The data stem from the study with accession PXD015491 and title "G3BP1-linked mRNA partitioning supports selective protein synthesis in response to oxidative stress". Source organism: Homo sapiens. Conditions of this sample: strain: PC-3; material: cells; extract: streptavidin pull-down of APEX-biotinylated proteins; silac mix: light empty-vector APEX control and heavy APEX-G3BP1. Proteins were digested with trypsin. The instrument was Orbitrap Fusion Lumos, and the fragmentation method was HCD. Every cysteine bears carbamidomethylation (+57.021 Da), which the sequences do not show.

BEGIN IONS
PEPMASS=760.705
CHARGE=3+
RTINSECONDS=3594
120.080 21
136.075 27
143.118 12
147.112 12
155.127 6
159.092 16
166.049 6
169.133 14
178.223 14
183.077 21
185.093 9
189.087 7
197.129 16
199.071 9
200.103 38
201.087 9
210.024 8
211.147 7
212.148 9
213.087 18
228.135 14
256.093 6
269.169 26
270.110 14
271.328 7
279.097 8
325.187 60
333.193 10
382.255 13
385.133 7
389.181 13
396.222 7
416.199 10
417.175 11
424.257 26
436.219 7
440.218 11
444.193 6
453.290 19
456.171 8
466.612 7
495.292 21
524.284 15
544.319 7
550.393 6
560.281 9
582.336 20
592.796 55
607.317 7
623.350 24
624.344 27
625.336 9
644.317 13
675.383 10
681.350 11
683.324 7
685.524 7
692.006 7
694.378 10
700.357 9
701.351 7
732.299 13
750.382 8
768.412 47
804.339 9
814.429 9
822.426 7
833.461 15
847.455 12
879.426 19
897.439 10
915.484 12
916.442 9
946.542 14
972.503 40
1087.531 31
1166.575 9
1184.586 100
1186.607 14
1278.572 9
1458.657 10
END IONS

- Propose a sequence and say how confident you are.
    AQPVQVAEGSEPDGFWEALGGK[+8.0142], very high

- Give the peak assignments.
  155.127 → y1
212.148 → y2
269.169 → y3
382.255 → y4
453.290 → y5
582.336 → y6
768.412 → y7
915.484 → y8
972.503 → y9
1087.531 → y10
1184.586 → y11
592.796 → y11 2+
200.103 → b2
396.222 → b4
524.284 → b5
623.350 → b6
1166.575 → y11-H2O
183.077 → b2-NH3
169.133 → int. PV-CO
185.093 → int. PD-CO
197.129 → int. PV
201.087 → int. AE
213.087 → int. PD
228.135 → int. VQ
270.110 → int. PDG
325.187 → int. QPV
417.175 → int. PDGF
424.257 → int. PVQV
495.292 → int. PVQVA
732.299 → int. PDGFWE
120.080 → imm F
159.092 → imm W

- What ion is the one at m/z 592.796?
  The ion y11 2+ accounts for m/z 592.796: the last 11 residues (PDGFWEALGGK), charge 2+.

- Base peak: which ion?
  m/z 1184.586 corresponds to y11, i.e. the last 11 residues (PDGFWEALGGK), charge 1+.